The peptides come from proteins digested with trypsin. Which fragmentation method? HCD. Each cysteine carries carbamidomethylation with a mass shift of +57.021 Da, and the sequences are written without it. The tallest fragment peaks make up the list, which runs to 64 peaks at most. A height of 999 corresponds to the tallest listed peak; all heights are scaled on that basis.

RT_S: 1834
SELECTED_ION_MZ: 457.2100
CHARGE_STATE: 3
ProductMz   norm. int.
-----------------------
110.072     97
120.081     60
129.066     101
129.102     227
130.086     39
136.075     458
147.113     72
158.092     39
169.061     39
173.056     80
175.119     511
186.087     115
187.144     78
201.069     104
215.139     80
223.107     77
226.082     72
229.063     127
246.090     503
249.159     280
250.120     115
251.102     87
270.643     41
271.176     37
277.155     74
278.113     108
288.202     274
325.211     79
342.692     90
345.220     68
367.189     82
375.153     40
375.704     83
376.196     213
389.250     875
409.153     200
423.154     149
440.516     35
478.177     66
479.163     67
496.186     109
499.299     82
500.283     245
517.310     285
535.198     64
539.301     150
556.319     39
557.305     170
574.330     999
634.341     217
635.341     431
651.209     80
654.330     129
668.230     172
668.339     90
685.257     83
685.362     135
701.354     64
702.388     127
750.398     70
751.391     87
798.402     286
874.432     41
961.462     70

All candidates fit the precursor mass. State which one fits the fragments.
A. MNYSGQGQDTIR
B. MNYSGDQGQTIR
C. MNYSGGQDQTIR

B = MNYSGDQGQTIR.

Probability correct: 0.99
Fragment assignments: 136.08 is imm. Y | 158.09 is y1-NH3 | 173.06 is int. GD | 175.12 is y1 | 186.09 is int. QG | 187.14 is int. TI-CO | 215.14 is int. TI | 223.11 is int. YS-CO | 229.06 is b2-NH3 | 246.09 is b2 | 250.12 is int. NY-CO | 251.10 is int. YS | 271.18 is y2-NH3 | 278.11 is int. NY | 288.20 is y2 | 342.69 is y6-H2O²⁺ | 389.25 is y3 | 409.15 is b3 | 478.18 is b4-H2O | 479.16 is b4-NH3 | 496.19 is b4 | 499.30 is y4-H2O | 500.28 is y4-NH3 | 517.31 is y4 | 535.20 is b5-H2O | 556.32 is y5-H2O | 557.31 is y5-NH3 | 574.33 is y5 | 651.21 is b6-NH3 | 668.23 is b6 | 685.36 is y6-NH3 | 702.39 is y6 | 874.43 is y8 | 961.46 is y9